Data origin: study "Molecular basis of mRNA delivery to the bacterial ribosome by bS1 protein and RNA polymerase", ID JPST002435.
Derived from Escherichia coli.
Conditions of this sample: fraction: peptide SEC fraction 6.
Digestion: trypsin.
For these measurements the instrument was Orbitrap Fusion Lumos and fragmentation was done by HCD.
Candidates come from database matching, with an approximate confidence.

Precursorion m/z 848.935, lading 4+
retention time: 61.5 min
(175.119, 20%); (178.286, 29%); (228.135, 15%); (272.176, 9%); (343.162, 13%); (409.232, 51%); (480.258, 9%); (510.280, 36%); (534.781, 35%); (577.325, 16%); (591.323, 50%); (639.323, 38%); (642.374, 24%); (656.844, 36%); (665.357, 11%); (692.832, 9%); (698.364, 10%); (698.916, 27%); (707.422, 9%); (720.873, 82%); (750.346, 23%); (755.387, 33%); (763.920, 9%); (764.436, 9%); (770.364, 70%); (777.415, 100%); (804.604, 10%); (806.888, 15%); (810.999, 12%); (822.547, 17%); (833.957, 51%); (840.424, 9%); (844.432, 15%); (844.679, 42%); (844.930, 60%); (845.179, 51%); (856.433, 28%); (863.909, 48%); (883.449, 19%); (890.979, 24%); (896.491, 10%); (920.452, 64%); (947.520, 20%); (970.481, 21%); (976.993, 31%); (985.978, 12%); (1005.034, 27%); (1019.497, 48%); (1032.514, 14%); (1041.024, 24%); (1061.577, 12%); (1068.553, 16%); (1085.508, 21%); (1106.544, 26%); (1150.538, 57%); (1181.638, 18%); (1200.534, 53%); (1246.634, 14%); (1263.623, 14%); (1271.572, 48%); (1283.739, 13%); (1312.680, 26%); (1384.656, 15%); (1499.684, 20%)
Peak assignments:
175.119	y(1)
228.135	int(LN)
343.162	int(NLD)
409.232	y(3)
510.280	y(4)
534.781	b(10)^2
591.323	b(11)^2
639.323	y(5)
656.844	b(12)^2
692.832	y(12)^2
707.422	b(7)
720.873	b(13)^2
750.346	y(13)^2
770.364	y(6)
777.415	b(14)^2
806.888	y(14)^2
833.957	b(15)^2
844.432	p-H2O^4
844.679	p-NH3^4
844.930	p-NH3^4 isotope
845.179	p-NH3^4 2nd isotope
863.909	y(15)^2
883.449	y(7)
890.979	b(16)^2
920.452	y(16)^2
947.520	b(17)^2
970.481	y(8)
976.993	y(17)^2
1005.034	b(18)^2
1032.514	y(18)-NH3^2
1041.024	y(18)^2
1061.577	b(19)^2
1068.553	b(10)
1085.508	y(9)
1106.544	y(19)^2
1181.638	b(11)
1200.534	y(10)
1246.634	b(23)-H2O^2
1271.572	y(11)
1312.680	b(12)
1384.656	y(12)
1499.684	y(13)
Assignment: KSLIAGHMTEIMQLLNLDLADDSLMETPHR (confidence 99%)
Mods: none; Theoretical neutral mass: 3391.6938 Da; Explained intensity: 77%; Backbone bonds with an ion: 20 of 29; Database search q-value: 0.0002; Measured neutral mass: 3391.711 Da